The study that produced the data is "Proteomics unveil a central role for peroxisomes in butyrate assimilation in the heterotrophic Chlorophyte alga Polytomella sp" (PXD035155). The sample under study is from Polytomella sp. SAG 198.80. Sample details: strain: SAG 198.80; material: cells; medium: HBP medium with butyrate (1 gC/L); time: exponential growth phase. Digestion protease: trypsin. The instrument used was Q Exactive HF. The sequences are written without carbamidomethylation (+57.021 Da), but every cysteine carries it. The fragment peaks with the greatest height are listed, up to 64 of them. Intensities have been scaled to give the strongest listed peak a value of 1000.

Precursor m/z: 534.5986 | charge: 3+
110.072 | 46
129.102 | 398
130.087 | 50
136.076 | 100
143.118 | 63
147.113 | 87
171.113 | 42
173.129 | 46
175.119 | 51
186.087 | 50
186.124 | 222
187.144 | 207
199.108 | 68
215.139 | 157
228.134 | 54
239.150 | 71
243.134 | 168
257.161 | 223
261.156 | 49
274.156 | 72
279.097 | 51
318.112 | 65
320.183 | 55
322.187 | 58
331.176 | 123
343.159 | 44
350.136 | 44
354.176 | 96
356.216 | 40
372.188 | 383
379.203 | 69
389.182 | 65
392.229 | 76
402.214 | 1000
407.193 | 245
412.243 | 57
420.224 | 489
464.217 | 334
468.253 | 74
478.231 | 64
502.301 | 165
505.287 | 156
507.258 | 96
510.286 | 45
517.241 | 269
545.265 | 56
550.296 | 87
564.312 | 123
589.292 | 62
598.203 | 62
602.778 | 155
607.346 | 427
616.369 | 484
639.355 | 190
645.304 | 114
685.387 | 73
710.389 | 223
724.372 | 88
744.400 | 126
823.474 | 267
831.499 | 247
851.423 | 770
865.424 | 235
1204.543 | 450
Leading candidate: VANLDTEDHPSYLK
Reliability: 99%
PTMs: none; Mass error: +0.4 ppm; Bonds covered: 6 of 13; From protein: CRAL-TRIO domain-containing protein (PPAR00522_LOCUS21386, A0A7S0VKZ0); Protein positions: 99-112; Measured neutral mass: 1600.774 Da; Order taken from the database: V1-A2, N3-L4, T6-D8, P10-L13
Identified fragments:
Imm-H	110.072
y_1-H2O	129.102
y_1-NH3	130.087
Imm-Y	136.076
a_2	143.118
y_1	147.113
b_2	171.113
a_3	257.161
y_9++	545.265
y_10++	602.778
y_5	607.346
y_6	744.400
y_10	1204.543